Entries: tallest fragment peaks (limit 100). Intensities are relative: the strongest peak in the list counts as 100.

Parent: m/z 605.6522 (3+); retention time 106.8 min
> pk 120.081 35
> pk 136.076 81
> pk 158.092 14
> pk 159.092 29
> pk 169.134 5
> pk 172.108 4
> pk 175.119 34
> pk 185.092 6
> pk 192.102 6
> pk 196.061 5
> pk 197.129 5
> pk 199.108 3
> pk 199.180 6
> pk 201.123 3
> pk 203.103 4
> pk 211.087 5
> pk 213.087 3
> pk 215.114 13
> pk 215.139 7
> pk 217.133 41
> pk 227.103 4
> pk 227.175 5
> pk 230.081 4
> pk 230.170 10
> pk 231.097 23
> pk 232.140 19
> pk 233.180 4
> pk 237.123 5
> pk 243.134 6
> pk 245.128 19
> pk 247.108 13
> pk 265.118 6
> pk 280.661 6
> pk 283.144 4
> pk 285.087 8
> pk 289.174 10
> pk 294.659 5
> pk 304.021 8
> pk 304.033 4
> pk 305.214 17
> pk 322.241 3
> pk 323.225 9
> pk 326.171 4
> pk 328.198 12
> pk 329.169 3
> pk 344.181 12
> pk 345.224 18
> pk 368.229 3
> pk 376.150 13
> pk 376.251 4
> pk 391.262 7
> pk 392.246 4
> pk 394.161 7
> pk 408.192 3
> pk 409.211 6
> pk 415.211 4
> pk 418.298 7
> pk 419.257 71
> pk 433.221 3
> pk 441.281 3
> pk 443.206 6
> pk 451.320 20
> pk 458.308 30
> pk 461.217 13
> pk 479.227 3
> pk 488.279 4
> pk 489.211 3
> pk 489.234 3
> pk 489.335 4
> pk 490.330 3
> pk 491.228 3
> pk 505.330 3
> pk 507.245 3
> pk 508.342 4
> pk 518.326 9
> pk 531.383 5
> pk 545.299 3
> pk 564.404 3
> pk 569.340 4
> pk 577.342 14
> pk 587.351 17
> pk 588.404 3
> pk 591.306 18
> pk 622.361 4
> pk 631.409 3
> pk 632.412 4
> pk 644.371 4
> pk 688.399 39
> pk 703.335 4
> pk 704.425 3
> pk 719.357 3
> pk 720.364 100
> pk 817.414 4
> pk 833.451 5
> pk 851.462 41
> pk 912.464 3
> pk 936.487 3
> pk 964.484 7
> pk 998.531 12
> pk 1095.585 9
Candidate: [TMTpro]-NWDPFYTEILGR (confident)
Elemental formula: C79[13C]7H124N18[15N]2O23
Precursor mass error: +1.3 ppm
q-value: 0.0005
Fragment assignments:
120.081: imm(F)
136.076: imm(Y)
158.092: y1-NH3
159.092: imm(W)
175.119: y1
185.092: internal-DP-CO
199.180: internal-IL-CO
203.103: internal-TE-CO
213.087: internal-DP
215.114: y2-NH3
215.139: internal-EI-CO
217.133: internal-PF-CO
227.175: internal-IL
231.097: internal-TE
232.140: y2
237.123: internal-YT-CO
243.134: internal-EI
245.128: internal-PF
247.108: internal-YT-H2O
265.118: internal-YT
305.214: intact tag
326.171: internal-TEI-H2O
328.198: y3-NH3
344.181: internal-TEI
345.224: y3
376.150: internal-YTE-H2O
391.262: a1
394.161: internal-YTE
408.192: internal-PFY
419.257: b1
441.281: y4-NH3
458.308: y4
507.245: internal-YTEI
569.340: y5-H2O
577.342: a2
587.351: y5
688.399: y6
703.335: b3-NH3
720.364: b3
817.414: b4
833.451: y7-H2O
851.462: y7
936.487: a5
964.484: b5
998.531: y8
1095.585: y9

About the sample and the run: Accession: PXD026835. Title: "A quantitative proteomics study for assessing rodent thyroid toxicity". Sample source (organism): Rattus norvegicus. Conditions of this sample: strain: Wistar (RjHan:WI), male; material: liver; fraction: 2. Enzyme used for proteolysis: trypsin. Spectra from Q Exactive HF, fragmentation method HCD.